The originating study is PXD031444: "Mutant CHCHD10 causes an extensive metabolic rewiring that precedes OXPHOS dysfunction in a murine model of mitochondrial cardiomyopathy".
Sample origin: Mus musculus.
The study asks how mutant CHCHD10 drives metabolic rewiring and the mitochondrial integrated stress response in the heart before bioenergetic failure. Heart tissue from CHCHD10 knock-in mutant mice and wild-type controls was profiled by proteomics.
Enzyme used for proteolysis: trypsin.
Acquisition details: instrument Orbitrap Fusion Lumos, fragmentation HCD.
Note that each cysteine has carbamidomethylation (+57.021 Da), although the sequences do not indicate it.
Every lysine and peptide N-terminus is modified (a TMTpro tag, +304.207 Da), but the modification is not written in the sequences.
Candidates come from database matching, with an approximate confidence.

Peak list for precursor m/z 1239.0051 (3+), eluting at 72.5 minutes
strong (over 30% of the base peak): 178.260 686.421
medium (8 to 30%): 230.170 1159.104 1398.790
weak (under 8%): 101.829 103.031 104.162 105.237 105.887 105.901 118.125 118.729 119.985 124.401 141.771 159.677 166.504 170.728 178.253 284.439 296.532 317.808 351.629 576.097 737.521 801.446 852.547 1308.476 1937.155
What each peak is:
y6	686.421
b1	737.521
y7	801.446
y17(2+)	1159.104
b8	1398.790
Sequences that fit:
#1 KMLTGSGDPKEEEEEELVDPLTTVR (possible, 60%)
#2 anything else (possible, 40%)